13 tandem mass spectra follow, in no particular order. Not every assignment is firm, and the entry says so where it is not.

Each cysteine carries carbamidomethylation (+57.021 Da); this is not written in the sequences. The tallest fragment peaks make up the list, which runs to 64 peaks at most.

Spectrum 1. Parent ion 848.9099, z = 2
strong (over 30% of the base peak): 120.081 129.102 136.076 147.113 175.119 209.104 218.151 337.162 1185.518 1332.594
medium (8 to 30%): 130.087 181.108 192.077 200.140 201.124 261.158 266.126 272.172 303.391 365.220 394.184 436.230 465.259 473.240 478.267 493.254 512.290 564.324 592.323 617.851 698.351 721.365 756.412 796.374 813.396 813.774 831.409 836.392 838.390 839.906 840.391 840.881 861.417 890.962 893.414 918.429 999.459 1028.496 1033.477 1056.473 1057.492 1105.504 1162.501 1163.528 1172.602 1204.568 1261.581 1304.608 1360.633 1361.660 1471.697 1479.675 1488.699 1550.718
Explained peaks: -
Plausible peptides: no peptide assigned
Neutral mass: 1695.805 Da

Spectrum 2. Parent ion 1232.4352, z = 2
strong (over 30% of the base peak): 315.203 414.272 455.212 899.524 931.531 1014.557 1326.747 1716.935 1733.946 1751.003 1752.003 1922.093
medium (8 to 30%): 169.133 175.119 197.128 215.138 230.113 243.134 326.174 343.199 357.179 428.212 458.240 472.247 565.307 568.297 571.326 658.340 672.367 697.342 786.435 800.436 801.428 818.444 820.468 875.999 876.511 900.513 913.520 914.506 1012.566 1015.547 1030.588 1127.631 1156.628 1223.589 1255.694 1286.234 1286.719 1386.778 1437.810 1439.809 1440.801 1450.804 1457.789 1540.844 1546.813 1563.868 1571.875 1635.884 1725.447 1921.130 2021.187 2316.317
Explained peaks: -
Plausible peptides: no peptide assigned
Neutral mass: 2462.856 Da

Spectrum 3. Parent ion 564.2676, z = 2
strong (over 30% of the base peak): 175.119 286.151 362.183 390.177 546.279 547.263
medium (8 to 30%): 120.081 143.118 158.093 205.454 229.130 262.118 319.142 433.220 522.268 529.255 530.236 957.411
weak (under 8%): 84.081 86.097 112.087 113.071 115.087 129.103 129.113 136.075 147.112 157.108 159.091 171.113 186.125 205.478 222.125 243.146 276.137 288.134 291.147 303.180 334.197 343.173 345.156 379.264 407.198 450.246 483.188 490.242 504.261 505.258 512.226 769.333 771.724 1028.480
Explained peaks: -
Plausible peptides: none found
Neutral mass: 1126.521 Da

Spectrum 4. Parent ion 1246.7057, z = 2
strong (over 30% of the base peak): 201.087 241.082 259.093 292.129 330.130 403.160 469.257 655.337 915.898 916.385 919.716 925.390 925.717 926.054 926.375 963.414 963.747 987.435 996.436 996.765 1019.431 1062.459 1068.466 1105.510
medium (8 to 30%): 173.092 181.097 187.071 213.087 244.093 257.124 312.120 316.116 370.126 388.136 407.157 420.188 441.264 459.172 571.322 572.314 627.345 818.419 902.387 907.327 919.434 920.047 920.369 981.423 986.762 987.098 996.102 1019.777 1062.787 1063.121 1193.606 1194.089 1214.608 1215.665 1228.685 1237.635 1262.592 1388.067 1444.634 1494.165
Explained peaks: -
Plausible peptides: unassigned
Neutral mass: 2491.397 Da

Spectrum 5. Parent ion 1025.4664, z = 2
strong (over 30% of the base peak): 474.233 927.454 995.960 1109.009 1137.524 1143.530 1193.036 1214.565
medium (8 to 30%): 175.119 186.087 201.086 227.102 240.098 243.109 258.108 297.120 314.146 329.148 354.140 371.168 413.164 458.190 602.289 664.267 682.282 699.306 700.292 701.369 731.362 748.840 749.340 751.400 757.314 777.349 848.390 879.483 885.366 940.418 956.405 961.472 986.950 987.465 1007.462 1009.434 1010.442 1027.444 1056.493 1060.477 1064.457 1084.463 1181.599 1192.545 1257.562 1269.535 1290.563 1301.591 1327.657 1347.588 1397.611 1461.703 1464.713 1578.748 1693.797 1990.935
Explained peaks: -
Plausible peptides: not identified
Neutral mass: 2048.918 Da

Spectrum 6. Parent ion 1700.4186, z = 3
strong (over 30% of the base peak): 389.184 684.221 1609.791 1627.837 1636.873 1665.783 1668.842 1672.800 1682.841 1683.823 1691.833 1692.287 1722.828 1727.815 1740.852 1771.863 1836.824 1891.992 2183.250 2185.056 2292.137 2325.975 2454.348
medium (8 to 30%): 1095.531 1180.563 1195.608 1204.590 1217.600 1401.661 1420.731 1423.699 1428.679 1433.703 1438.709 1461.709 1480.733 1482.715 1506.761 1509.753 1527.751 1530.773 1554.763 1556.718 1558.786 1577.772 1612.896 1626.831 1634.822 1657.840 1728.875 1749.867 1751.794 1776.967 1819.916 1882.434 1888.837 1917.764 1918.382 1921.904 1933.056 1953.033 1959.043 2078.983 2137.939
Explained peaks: -
Plausible peptides: no confident match
Neutral mass: 5098.234 Da

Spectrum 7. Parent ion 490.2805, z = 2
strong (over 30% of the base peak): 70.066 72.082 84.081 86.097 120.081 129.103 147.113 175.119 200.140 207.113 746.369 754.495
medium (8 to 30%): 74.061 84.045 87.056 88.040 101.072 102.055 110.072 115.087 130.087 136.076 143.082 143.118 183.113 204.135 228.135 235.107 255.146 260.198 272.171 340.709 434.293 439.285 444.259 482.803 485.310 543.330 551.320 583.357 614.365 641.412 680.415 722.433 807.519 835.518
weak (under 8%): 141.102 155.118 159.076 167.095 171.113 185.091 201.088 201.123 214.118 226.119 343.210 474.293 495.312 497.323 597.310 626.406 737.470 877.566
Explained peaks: -
Plausible peptides: unknown
Neutral mass: 978.546 Da

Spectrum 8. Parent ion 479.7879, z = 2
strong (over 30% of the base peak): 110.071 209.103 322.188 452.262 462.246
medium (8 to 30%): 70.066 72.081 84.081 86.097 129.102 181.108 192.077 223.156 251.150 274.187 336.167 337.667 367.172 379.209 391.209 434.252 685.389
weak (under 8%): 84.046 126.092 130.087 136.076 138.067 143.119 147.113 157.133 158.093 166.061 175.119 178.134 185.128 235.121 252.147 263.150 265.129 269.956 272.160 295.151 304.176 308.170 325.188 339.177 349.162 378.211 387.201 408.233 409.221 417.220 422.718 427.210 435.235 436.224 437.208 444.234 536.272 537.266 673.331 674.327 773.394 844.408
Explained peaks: -
Plausible peptides: no reliable match
Neutral mass: 957.561 Da

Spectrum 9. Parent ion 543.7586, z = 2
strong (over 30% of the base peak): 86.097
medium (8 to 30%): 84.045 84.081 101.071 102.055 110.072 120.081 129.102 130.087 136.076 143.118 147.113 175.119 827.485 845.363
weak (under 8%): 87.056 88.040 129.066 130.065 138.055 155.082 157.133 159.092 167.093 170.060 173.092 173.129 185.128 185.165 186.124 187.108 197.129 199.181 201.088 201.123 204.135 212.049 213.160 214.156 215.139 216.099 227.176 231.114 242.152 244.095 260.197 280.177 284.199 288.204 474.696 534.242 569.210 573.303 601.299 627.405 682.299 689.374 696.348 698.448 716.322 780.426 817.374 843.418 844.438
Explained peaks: -
Plausible peptides: no peptide assigned
Neutral mass: 1085.503 Da

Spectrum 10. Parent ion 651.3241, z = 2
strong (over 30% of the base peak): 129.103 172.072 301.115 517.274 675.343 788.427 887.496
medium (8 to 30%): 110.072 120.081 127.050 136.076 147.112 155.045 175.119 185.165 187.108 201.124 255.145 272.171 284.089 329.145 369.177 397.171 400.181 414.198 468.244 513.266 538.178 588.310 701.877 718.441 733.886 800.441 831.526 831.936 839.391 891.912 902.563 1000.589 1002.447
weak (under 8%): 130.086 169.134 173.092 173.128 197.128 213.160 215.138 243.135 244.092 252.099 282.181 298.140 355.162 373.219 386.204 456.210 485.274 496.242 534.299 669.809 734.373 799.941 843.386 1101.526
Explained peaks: -
Plausible peptides: unidentified
Neutral mass: 1300.634 Da

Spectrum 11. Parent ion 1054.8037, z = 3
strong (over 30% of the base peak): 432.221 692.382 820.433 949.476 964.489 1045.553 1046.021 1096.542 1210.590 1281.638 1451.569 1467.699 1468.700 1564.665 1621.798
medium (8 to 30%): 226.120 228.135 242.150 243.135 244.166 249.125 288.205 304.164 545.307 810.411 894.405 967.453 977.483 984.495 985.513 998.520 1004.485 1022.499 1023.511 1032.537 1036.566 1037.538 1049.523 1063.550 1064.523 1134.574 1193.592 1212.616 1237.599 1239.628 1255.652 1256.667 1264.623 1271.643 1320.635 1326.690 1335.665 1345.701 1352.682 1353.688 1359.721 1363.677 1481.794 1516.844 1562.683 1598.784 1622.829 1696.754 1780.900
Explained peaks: -
Plausible peptides: no confident match
Neutral mass: 3161.389 Da

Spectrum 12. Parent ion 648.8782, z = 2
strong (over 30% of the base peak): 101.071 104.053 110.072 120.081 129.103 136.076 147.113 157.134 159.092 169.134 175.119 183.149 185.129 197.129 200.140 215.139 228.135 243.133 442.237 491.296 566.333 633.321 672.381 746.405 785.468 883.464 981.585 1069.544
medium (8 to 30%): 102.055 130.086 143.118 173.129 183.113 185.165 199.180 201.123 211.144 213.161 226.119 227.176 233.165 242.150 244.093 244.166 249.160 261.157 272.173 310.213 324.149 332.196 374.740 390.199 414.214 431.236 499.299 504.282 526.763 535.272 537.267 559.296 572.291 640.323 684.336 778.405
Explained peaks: 175.119 [y1 +R], 431.236 [y4 +GQA], 559.296 [y5 +Q], 672.381 [y6 +L], 785.468 [y7 +L], 981.585 [y9 +PV], 491.296 [y9++], 185.129 [b2 +AL], 414.214 [y4-NH3], 157.134 [a2], 310.213 [int. PVL], 101.071 [immonium Q], 104.053 [immonium M]
Plausible peptides:
- ALMPVLLQGQAR (confidence 98%)
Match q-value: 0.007
Neutral mass: 1295.742 Da

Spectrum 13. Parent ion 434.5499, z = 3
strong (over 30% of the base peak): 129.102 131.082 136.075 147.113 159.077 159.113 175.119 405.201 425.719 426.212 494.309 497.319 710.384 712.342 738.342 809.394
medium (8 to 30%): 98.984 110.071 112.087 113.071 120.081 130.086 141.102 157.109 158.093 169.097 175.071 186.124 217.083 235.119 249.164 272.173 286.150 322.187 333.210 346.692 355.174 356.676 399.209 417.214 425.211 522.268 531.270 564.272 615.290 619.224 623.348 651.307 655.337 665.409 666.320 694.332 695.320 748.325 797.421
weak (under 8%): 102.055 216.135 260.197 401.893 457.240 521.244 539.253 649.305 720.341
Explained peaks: -
Plausible peptides: unidentified
Neutral mass: 1300.628 Da

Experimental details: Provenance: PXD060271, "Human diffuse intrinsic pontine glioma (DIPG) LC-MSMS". The sample under study is from Homo sapiens. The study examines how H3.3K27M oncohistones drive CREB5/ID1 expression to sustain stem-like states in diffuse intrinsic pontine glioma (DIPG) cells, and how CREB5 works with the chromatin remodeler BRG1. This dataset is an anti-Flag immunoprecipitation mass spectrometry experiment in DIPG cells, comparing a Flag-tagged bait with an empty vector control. Whole cell lysates pulled down with anti-Flag affinity gel; eluates run on SDS-PAGE, Coomassie-stained, all bands excised and in-gel digested; LC-MS/MS on Q Exactive HF; proteins searched against human UniProt at 1% FDR. The protease used was trypsin. Run on Q Exactive HF, fragmented with HCD.